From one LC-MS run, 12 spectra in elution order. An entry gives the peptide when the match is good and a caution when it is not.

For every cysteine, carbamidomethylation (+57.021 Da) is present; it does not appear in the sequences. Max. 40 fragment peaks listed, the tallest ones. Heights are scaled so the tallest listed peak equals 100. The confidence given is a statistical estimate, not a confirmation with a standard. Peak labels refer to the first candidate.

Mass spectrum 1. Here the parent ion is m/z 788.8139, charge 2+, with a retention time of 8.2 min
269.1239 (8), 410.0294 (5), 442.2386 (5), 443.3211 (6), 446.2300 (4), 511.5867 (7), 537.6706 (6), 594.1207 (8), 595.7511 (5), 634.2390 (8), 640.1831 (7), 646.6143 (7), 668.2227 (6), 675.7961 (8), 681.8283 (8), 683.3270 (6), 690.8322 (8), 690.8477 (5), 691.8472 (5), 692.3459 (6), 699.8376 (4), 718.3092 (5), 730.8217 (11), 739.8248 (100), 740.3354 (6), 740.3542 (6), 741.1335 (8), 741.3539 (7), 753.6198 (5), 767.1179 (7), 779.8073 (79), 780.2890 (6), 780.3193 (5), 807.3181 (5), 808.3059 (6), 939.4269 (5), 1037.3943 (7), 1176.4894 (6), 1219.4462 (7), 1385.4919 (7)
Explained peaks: {"b8": 1037.3943, "y4-H3PO4": 442.2386, "b2-NH3": 269.1239, "b8-H3PO4": 939.4269, "b11-NH3": 1385.4919, "precursor-H3PO4++": 739.8248, "precursor-H2O++": 779.8073, "precursor-NH3++": 780.2890}
Leading candidate: ERPS(ph)SREDTPS(ph)R [0.20]; ERPS(ph)SREDT(ph)PSR [0.15]; ERPSS(ph)REDTPS(ph)R [0.10]; ERPSS(ph)REDT(ph)PSR [0.10]
Positional isomers that this scan does not fully resolve.

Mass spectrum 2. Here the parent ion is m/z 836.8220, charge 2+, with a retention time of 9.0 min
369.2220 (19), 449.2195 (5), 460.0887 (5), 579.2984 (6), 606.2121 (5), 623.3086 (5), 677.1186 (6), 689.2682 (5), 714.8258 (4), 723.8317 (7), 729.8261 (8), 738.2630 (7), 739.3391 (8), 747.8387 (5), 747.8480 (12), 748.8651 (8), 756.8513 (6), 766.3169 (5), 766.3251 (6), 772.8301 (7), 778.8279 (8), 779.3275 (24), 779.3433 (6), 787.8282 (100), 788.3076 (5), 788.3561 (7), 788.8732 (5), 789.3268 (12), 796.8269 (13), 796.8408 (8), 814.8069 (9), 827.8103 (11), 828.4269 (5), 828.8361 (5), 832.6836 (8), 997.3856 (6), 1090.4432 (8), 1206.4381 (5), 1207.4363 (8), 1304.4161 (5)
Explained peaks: {"y3 +PPR": 369.2220, "b5": 579.2984, "b11": 1304.4161, "b11-H3PO4": 1206.4381, "precursor-H3PO4++": 787.8282, "precursor-H2O++": 827.8103}
Leading candidate: TPSRHS(ph)CSGSS(ph)PPR [0.20]; TPSRHSCS(ph)GSS(ph)PPR [0.15]; TPSRHSCSGS(ph)S(ph)PPR [0.10]
Positional isomers that this scan does not fully resolve.

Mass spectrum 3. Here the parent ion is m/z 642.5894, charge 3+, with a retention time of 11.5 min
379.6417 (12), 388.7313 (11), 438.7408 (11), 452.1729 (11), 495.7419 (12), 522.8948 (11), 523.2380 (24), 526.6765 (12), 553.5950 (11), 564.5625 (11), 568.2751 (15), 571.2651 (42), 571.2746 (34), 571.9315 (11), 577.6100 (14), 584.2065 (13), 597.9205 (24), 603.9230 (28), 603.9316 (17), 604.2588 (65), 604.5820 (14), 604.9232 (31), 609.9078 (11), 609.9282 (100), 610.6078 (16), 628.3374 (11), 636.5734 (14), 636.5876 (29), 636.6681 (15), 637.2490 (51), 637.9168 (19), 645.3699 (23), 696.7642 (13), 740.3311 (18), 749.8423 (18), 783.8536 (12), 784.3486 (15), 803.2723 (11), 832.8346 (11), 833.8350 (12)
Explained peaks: {"y5": 645.3699, "y8++ +DTE": 495.7419, "y13++": 832.8346, "y5-NH3": 628.3374, "y12-H3PO4++": 740.3311, "y13-H3PO4++": 783.8536, "b13-H2O++": 803.2723, "precursor-H3PO4+++": 609.9282, "precursor-H2O+++": 636.5876, "y13-H3PO4++ iso1": 784.3486}
Leading candidate: CTSPRS(ph)S(ph)DTEENVKR [0.40]; CTS(ph)PRSS(ph)DTEENVKR [0.15]; CTSPRSS(ph)DT(ph)EENVKR [0.10]; CTSPRS(ph)SDT(ph)EENVKR [0.10]
Positional isomers that this scan does not fully resolve.

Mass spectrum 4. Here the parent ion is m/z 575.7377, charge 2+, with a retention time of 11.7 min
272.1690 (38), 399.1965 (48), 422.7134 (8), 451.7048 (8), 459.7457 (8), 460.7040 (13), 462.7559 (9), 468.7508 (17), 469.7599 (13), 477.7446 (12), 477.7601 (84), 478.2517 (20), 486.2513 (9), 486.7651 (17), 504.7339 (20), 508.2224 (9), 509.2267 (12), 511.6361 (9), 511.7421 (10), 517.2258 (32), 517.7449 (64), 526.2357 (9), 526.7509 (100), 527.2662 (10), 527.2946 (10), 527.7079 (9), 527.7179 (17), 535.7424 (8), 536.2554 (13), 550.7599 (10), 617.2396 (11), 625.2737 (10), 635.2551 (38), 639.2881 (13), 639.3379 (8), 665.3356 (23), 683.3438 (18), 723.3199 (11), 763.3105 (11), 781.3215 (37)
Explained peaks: {"y2 +PR": 272.1690, "y5 +LSS(ph)": 639.2881, "b5": 625.2737, "b5-H3PO4": 527.2946, "b7-H3PO4": 781.3215, "precursor-H3PO4++": 526.7509}
Leading candidate: RS(ph)TSLSS(ph)PR [0.60]; RSTS(ph)LSS(ph)PR [0.15]; RST(ph)SLSS(ph)PR [0.15]
Positional isomers that this scan does not fully resolve.

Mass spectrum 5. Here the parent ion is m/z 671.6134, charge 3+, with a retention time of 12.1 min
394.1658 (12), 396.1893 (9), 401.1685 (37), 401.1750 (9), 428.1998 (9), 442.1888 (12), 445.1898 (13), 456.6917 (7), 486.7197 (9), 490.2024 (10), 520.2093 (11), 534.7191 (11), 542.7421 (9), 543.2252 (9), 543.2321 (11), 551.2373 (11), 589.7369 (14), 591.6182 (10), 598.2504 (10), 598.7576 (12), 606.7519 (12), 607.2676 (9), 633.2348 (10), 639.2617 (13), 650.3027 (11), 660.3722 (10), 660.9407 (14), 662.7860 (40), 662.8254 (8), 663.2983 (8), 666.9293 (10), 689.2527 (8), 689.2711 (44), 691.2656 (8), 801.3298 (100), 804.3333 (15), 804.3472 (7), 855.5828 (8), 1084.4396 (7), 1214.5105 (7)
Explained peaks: {"y4": 633.2348, "y6 +PA": 801.3298, "y6++": 401.1685, "y11++": 662.7860, "b5": 689.2711, "b7++ +PP": 442.1888, "b9 +NS": 1084.4396, "b10++ +Q": 606.7519, "y7-NH3++": 456.6917, "b8-H2O++": 490.2024, "b10-NH3++": 598.2504, "PPNS internal": 396.1893, "b10-NH3++ iso1": 598.7576}
Leading candidate: ERECNPPNSQPASY(ph)QR [0.85]

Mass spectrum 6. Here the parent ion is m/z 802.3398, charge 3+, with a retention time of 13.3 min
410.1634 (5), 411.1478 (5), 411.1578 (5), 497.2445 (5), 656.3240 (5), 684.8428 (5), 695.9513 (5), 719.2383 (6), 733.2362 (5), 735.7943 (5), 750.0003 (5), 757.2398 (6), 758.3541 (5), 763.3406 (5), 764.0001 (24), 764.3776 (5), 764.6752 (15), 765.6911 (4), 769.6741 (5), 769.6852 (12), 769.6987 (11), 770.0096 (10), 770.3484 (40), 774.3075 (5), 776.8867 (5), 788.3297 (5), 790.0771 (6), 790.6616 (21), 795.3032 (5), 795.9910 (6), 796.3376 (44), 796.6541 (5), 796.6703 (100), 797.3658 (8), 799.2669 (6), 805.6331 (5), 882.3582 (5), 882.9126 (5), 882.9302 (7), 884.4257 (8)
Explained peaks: {"y14++": 776.8867, "y16++ +PD": 882.9126, "y7-H2O": 763.3406, "precursor-H3PO4+++": 769.6741, "precursor-H2O+++": 796.3376, "precursor-NH3+++": 796.6703, "precursor-H3PO4+++ iso1": 770.0096}
Leading candidate: QTES(ph)DPDADRTTLNHADHSSK [0.35]; QT(ph)ESDPDADRTTLNHADHSSK [0.15]
Positional isomers that this scan does not fully resolve.

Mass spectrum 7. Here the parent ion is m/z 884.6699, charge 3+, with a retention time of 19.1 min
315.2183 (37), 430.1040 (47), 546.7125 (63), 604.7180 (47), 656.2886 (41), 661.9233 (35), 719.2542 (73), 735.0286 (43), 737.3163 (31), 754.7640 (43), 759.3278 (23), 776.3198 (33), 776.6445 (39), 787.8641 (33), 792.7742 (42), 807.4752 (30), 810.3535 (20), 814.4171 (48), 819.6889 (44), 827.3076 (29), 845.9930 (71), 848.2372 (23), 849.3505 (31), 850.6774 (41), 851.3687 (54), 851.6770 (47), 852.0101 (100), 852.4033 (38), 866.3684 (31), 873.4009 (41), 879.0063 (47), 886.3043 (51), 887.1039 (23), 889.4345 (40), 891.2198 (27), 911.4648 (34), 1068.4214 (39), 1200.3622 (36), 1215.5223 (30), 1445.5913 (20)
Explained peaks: {"y6": 737.3163, "y7 +E": 866.3684, "y9 +SD": 1068.4214, "y12 +TEF": 1445.5913, "b12++": 719.2542, "b13++ +F": 792.7742, "y7-NH3": 849.3505, "b14-H2O++": 827.3076, "precursor-H3PO4+++": 852.0101, "precursor-NH3+++": 879.0063}
Leading candidate: S(ph)NNS(ph)RKSSADTEFSDECTTAER [0.15]; S(ph)NNSRKSS(ph)ADTEFSDECTTAER [0.10]; S(ph)NNSRKS(ph)SADTEFSDECTTAER [0.10]; SNNS(ph)RKSS(ph)ADTEFSDECTTAER [0.05]
Positional isomers that this scan does not fully resolve.

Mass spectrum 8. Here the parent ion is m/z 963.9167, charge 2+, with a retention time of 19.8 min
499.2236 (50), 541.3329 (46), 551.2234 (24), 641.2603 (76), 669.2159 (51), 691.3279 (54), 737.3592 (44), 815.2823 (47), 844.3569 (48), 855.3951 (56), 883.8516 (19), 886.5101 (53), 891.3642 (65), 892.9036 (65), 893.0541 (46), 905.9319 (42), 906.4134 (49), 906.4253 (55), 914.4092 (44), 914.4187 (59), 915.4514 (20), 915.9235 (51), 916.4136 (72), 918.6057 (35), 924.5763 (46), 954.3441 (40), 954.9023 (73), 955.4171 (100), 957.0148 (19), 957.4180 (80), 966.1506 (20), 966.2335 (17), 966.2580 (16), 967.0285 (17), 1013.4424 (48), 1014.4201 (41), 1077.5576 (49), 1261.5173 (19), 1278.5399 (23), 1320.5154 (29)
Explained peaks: {"y5": 641.2603, "y11": 1278.5399, "b8": 914.4092, "y9-H3PO4": 915.4514, "y11-NH3": 1261.5173, "precursor-H2O++": 954.9023, "precursor-NH3++": 955.4171}
Leading candidate: NSNFSVQHPSSTS(ph)PTEK [0.20]; NSNFSVQHPS(ph)STSPTEK [0.15]; NSNFSVQHPSS(ph)TSPTEK [0.10]; NSNFSVQHPSSTSPT(ph)EK [0.05]
Positional isomers that this scan does not fully resolve.

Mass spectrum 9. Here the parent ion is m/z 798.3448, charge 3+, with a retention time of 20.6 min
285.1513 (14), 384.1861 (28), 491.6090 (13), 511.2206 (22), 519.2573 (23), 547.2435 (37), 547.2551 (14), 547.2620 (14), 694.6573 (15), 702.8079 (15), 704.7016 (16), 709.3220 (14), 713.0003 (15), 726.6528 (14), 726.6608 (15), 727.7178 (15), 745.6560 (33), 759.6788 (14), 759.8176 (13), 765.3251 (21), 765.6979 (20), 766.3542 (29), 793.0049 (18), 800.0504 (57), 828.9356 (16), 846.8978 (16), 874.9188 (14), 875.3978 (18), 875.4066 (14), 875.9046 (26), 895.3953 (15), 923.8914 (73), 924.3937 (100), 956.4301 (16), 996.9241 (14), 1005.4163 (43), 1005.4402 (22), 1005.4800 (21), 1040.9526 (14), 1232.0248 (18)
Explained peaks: {"y13++": 759.8176, "y16++ +PSS": 895.3953, "y17++ +G": 923.8914, "y18++ +Y": 1005.4163, "y19++ +A": 1040.9526, "y20+++ +P": 726.6528, "y21+++ +G": 745.6560, "b5": 384.1861, "b6 +Y": 547.2551, "b10": 875.3978, "y17-H3PO4++": 874.9188, "y18-H3PO4++": 956.4301, "y18-NH3++": 996.9241, "a6": 519.2573, "precursor-H3PO4+++": 765.6979, "y17++ iso1": 924.3937}
Leading candidate: TGGPAYGPSSDVSTASETES(ph)EKR [0.20]; TGGPAYGPSSDVSTAS(ph)ETESEKR [0.15]; TGGPAYGPSSDVSTASET(ph)ESEKR [0.10]; TGGPAYGPSSDVS(ph)TASETESEKR [0.05]
Positional isomers that this scan does not fully resolve.

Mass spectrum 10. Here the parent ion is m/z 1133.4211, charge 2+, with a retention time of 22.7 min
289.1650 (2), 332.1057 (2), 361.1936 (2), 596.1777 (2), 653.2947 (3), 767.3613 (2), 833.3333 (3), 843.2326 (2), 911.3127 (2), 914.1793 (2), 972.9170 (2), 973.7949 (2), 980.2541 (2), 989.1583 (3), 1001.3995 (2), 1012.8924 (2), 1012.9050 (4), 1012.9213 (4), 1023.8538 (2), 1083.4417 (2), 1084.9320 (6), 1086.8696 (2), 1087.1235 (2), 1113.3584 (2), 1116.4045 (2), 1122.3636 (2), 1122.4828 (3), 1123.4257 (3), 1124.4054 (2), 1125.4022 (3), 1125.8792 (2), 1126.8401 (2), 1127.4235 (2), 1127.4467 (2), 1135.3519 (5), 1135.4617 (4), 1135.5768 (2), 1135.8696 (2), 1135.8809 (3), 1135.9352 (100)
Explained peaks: {"y19++": 1001.3995, "b5": 596.1777, "b8 +SLD": 911.3127, "precursor-H2O++": 1124.4054}
Leading candidate: S(ph)PMAESLDGGCSSSSEDQGER [0.55]

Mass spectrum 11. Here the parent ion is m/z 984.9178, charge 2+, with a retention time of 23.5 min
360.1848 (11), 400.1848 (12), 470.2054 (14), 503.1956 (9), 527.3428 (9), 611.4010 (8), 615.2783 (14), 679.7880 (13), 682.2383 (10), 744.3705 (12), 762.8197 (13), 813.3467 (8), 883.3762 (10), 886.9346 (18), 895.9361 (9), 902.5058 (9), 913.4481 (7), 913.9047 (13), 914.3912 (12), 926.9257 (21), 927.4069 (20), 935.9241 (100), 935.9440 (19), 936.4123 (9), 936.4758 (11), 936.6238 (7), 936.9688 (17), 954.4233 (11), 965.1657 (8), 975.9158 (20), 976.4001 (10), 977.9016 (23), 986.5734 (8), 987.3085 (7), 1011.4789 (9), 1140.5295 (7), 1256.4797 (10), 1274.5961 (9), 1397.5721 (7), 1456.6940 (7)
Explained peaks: {"y12++": 762.8197, "y13++ +T": 813.3467, "y15++ +LD": 927.4069, "b11": 1274.5961, "b8-H2O": 913.4481, "b13-H3PO4": 1456.6940, "precursor-H3PO4++": 935.9241, "precursor-H2O++": 975.9158, "precursor-NH3++": 976.4001}
Leading candidate: DLDTSDRKEDVLS(ph)TS(ph)K [0.30]; DLDTS(ph)DRKEDVLSTS(ph)K [0.25]; DLDTSDRKEDVLS(ph)T(ph)SK [0.10]; DLDTS(ph)DRKEDVLST(ph)SK [0.10]
Positional isomers that this scan does not fully resolve.

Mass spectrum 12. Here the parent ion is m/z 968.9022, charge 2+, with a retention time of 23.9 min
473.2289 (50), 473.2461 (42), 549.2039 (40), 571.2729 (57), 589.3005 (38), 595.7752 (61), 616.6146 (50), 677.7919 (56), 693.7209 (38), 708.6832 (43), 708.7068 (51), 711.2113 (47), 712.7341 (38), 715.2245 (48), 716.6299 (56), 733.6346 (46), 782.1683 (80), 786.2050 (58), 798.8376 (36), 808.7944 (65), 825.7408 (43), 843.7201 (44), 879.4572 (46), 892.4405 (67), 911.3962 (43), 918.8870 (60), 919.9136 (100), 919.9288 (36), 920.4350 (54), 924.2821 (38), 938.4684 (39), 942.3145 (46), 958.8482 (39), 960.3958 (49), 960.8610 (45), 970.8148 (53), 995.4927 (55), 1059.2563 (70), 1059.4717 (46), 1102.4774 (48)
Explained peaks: {"y4": 473.2461, "y9": 938.4684, "y10 +G": 995.4927, "b8": 942.3145, "precursor-H3PO4++": 919.9136, "precursor-NH3++": 960.3958}
Leading candidate: S(ph)HSQAS(ph)LAGPGPVDPSNR [0.40]; S(ph)HS(ph)QASLAGPGPVDPSNR [0.15]; SHS(ph)QAS(ph)LAGPGPVDPSNR [0.05]
Positional isomers that this scan does not fully resolve.

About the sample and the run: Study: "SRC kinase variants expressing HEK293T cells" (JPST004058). The sample was obtained from Homo sapiens. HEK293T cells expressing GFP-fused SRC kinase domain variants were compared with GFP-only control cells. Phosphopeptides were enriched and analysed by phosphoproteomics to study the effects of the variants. The proteins were cleaved with trypsin.